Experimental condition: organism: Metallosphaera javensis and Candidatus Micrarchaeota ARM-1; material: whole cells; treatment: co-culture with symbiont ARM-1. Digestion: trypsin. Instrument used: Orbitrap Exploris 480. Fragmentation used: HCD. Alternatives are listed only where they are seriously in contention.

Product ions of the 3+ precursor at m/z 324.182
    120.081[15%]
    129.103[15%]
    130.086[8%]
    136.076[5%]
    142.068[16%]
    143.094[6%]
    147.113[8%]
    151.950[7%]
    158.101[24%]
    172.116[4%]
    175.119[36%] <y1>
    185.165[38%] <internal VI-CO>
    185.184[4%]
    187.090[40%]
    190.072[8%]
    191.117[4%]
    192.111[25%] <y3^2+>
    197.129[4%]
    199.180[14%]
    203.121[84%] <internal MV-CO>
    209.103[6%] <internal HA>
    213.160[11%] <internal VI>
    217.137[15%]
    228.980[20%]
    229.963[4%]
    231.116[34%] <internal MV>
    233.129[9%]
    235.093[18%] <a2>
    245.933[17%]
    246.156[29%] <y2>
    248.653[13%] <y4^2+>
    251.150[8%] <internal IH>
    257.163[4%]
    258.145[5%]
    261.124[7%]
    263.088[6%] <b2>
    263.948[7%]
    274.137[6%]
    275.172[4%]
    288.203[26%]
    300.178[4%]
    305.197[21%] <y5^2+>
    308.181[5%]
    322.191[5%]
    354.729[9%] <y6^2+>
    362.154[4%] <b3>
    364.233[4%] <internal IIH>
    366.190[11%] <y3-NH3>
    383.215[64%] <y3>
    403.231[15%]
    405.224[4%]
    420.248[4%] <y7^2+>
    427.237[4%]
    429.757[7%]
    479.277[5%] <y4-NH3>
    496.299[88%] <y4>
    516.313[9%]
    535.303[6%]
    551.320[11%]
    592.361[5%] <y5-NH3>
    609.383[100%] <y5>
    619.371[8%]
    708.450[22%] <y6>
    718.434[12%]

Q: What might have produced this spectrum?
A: MMVIIHAR (0.99)

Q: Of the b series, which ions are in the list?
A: b2 and b3.

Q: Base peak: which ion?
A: The peak at m/z 609.383 belongs to y5, i.e. the last 5 residues (IIHAR), charge 1+.

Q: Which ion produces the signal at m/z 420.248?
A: m/z 420.248 corresponds to y7^2+, i.e. the last 7 residues (MVIIHAR), charge 2+.

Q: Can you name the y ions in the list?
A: y1, y2, y3, y4, y5, y6 and y7.